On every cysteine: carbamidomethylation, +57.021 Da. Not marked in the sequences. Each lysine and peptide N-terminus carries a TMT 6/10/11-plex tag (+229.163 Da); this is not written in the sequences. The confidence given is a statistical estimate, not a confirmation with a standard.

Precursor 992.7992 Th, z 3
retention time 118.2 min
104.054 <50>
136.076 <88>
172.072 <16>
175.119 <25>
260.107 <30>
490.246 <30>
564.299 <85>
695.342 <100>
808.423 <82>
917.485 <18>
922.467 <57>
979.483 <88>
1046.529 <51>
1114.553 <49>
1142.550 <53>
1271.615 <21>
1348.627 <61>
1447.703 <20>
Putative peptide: YGNMLNGYQMQVGNMEEQLMQLR
P(correct): 99%
Modified residues: only the fixed ones; Matched intensity: 94%; Backbone bonds with an ion: 11 of 22; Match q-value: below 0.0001; Protein: Keratin 91 (krt91, Q6DHB6); Residues the ladder does not order: Y1-N3, Q9-Q11, G13-M15, E17-L22
Ions assigned:
mz,ion
104.054,M immonium
136.076,Y immonium
172.072,GN internal
175.119,y1
260.107,QM internal
564.299,b3
695.342,b4
808.423,b5
917.485,y7
922.467,b6
979.483,b7
1046.529,y8
1114.553,a8
1142.550,b8
1348.627,y11
1447.703,y12

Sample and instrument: The analysed material came from Danio rerio. Conditions of this sample: material: testis; time: 21 days exposure. Proteolysis was carried out with trypsin. Data acquired on Q Exactive.